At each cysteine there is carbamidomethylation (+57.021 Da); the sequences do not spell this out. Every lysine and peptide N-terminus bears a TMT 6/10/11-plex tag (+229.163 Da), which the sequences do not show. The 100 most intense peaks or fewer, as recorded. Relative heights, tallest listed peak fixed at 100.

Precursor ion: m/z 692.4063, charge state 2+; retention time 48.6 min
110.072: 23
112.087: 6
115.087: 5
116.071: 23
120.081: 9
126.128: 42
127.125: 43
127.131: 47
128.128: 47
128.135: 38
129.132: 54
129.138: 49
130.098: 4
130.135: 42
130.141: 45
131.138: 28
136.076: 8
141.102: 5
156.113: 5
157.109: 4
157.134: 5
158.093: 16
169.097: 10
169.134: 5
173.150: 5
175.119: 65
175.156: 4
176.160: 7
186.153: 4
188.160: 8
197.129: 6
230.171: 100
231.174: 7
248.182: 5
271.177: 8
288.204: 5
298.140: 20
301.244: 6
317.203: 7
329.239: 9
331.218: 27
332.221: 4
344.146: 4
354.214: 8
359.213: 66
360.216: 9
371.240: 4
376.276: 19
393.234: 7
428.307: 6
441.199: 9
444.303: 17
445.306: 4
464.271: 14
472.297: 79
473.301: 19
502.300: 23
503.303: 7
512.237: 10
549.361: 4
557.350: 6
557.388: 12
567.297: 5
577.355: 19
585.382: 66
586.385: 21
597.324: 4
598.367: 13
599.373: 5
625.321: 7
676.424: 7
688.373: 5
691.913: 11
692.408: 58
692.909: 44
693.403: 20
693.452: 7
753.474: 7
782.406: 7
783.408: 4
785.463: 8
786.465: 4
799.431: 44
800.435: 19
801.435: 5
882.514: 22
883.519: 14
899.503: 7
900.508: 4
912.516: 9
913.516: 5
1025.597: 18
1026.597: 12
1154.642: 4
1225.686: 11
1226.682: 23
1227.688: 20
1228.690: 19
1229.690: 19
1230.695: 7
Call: ELIPAEE[+14.0157]ALR (0.90)
Modified residues: methylation on E7 | Calculated monoisotopic mass: 1382.7972 Da | Intensity explained: 75% | Backbone bonds with an ion: 7 of 9 | Species: Mus musculus
Peaks accounted for:
| m/z | ion |
|---|---|
| 112.087 | immonium R-NH3 |
| 126.128 | reporter ion |
| 127.125 | reporter ion |
| 127.131 | reporter ion |
| 128.128 | reporter ion |
| 128.135 | reporter ion |
| 129.132 | reporter ion |
| 129.138 | reporter ion |
| 130.135 | reporter ion |
| 130.141 | reporter ion |
| 131.138 | reporter ion |
| 141.102 | int. PA-CO |
| 157.109 | y1-H2O |
| 158.093 | y1-NH3 |
| 169.097 | int. PA |
| 175.119 | y1 |
| 230.171 | cleaved tag |
| 231.174 | cleaved tag M+1 |
| 271.177 | y2-NH3 |
| 288.204 | y2 |
| 298.140 | int. PAE |
| 331.218 | a1 |
| 332.221 | a1 M+1 |
| 344.146 | int. AEE[+14.0157] |
| 359.213 | b1 |
| 360.216 | b1 M+1 |
| 441.199 | int. PAEE[+14.0157] |
| 444.303 | a2 |
| 445.306 | a2 M+1 |
| 472.297 | b2 |
| 473.301 | b2 M+1 |
| 502.300 | y4 |
| 503.303 | y4 M+1 |
| 512.237 | int. PAEE[+14.0157]A |
| 557.388 | a3 |
| 585.382 | b3 |
| 586.385 | b3 M+1 |
| 625.321 | int. PAEE[+14.0157]AL |
| 692.408 | parent++ |
| 692.909 | parent++ M+1 |
| 753.474 | b5 |
| 782.406 | y7-NH3 |
| 783.408 | y7-NH3 M+1 |
| 799.431 | y7 |
| 800.435 | y7 M+1 |
| 801.435 | y7 M+2 |
| 882.514 | b6 |
| 883.519 | b6 M+1 |
| 912.516 | y8 |
| 913.516 | y8 M+1 |
| 1025.597 | y9 |
| 1026.597 | y9 M+1 |

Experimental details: Taxon: Mus musculus. Experimental condition: strain: C57BL/6 background; material: tibialis anterior muscle; health: mixed: healthy and Duchenne muscular dystrophy models; multiplexed genotypes: wild type, mdx, mdx52 (3 mice each); fraction: IEF fraction 42. Proteolytic enzyme: trypsin. For these measurements the instrument was Q Exactive and fragmentation was done by HCD.